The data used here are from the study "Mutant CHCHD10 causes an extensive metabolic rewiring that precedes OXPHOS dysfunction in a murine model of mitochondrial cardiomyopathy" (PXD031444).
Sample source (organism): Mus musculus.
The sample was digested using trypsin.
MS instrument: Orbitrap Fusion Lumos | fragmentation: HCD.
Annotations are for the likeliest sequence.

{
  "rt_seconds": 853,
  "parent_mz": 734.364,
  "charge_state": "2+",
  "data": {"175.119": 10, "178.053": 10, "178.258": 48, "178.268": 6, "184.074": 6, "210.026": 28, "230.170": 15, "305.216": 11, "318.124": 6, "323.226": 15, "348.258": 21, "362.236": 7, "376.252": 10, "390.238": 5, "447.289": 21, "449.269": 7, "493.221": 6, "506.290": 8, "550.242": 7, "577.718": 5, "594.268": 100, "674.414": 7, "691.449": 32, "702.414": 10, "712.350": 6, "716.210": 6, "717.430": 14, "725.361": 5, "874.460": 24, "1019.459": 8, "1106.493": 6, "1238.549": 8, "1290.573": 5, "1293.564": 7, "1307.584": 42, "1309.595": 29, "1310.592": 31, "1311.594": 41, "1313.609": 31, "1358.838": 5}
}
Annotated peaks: 175.119 [y1 +R], 493.221 [y4 +GTC[Carbamidomethyl]], 594.268 [y5 +T], 1019.459 [y10], 1106.493 [y11 +S], 362.236 [b1 +[TMTpro]-G], 449.269 [b2 +S], 506.290 [b3 +G], 702.414 [b5 +PV], 874.460 [b7 +GD], 318.124 [y2-NH3], 674.414 [a5], 725.361 [p-H2O²⁺], 305.216 [whole tag]
Peptide call: [TMTpro]-GSGPVGDTGTC[Carbamidomethyl]R
How sure: 0.99
Mods: a TMTpro tag on the N-terminus and carbamidomethylation on C11; Calculated monoisotopic mass: 1466.7108 Da; Precursor neutral mass: 1466.713 Da; Order taken from the database: P4-V5, G6-D7, G9-C11